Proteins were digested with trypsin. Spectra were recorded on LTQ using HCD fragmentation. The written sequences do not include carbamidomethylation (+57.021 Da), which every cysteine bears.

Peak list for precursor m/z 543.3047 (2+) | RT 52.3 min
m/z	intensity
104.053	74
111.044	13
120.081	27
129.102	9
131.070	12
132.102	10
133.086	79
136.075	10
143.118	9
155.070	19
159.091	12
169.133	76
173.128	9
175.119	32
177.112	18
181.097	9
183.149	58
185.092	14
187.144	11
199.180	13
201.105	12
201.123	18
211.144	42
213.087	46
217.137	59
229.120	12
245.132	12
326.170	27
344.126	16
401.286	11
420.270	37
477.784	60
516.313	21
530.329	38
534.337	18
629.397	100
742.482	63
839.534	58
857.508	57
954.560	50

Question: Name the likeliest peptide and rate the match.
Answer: MPDLVELLR
ID confidence: 0.99

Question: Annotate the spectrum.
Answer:
* 104.053 = imm. M
* 175.119 = y1
* 185.092 = internal PD-CO
* 201.105 = a2
* 201.123 = internal DL-CO
* 213.087 = internal PD
* 229.120 = internal DL
* 326.170 = internal PDL
* 344.126 = b3
* 401.286 = y3
* 477.784 = y8++
* 530.329 = y4
* 629.397 = y5
* 742.482 = y6
* 857.508 = y7
* 954.560 = y8

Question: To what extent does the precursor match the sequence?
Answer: theoretical_mz=543.3048; error=-0.2 ppm.

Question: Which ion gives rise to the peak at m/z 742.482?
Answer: The peak at m/z 742.482 is the ion y6, which here means the last 6 residues (LVELLR), charge 1+.